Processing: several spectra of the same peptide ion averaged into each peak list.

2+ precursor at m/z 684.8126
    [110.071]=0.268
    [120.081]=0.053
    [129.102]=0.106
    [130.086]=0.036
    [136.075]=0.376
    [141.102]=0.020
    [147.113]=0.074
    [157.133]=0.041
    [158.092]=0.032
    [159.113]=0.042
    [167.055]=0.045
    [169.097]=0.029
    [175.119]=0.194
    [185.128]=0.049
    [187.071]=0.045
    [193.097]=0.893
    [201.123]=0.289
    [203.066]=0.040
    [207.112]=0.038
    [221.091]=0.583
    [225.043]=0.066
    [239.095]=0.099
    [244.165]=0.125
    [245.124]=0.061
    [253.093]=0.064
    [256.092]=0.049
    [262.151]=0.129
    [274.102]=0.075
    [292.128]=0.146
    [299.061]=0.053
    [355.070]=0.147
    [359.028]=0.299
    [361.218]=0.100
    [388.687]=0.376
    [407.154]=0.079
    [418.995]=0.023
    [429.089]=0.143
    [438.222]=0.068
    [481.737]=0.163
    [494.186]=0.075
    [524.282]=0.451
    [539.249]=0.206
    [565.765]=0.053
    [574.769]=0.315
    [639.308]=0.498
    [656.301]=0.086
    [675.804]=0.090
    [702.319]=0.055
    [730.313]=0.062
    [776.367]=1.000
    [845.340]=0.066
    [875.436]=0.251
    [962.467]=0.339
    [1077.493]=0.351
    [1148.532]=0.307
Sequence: GYADSVHDYVSR
Reliability: 99%
Not ruled out: none
Chemical formula: C59H85N17O21; Monoisotopic mass: 1367.6106 Da; Intensity explained: 82%; Cleavages seen: 11 of 11; Protein's organism: Escherichia coli
Ion assignments:
175.119  y1
262.151  y2
361.218  y3
524.282  y4
639.308  y5
776.367  y6
388.687  y6++
875.436  y7
438.222  y7++
962.467  y8
481.737  y8++
1077.493  y9
539.249  y9++
1148.532  y10
574.769  y10++
656.301  y11++
221.091  b2
292.128  b3
407.154  b4
494.186  b5
730.313  b7
845.340  b8
158.092  y1-NH3
245.124  y2-NH3
565.765  y10-H2O++
193.097  a2
702.319  a7
675.804  prec-H2O++
187.071  int. AD
203.066  int. DS
253.093  int. HD
256.092  int. ADS-H2O
274.102  int. ADS
110.071  imm(H)
136.075  imm(Y)

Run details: This one is from Escherichia coli. Tandem mass spectra were obtained by HCD.